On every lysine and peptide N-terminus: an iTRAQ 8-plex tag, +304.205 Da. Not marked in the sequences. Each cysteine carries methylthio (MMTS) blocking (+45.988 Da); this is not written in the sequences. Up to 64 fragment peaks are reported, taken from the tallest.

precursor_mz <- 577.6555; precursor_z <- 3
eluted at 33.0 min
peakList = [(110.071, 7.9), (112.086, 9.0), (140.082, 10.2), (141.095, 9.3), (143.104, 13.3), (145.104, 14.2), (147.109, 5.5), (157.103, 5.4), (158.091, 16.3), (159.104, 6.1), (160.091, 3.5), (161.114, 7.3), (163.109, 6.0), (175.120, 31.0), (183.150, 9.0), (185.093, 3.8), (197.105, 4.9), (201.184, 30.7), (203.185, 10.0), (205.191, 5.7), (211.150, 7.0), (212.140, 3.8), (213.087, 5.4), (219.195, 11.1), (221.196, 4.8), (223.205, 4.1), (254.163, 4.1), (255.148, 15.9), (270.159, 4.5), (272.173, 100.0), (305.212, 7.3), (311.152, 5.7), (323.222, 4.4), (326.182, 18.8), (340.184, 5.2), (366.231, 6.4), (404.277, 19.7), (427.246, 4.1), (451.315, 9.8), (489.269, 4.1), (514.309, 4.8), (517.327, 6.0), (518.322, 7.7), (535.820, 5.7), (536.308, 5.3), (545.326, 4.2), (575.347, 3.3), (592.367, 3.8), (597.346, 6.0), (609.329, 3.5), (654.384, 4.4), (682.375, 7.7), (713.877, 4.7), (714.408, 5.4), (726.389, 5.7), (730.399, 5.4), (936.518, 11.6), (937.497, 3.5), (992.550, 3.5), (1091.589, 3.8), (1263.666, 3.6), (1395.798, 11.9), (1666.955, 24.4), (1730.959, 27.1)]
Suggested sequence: VNGRPLEM[+15.9949]IEPR
Match probability: 99%
Modifications: oxidation on M8
Intensity explained: 46%
Bond coverage: 8 of 11
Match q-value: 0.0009
Source protein: Small ribosomal subunit protein uS9 (RPS16, P62249)
Protein positions: 34-45
Organism: Homo sapiens
Neutral mass: 1729.945 Da
Ion assignments:
112.086	Imm-R-NH3
158.091	y1-NH3+
175.120	y1+
254.163	y2-H2O+
255.148	y2-NH3+
272.173	y2+
305.212	tag ion
366.231	b4++
404.277	b1+
518.322	b2+
535.820	b7++
575.347	b3+
609.329	b8++
714.408	b4-NH3+
730.399	b10++
936.518	y8-CH4SO+
1395.798	b10-CH4SO+
1730.959	prec+

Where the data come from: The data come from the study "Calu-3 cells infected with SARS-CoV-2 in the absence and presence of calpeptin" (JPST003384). Organism: Homo sapiens. enzyme=trypsin. Spectra were acquired on TripleTOF 5600.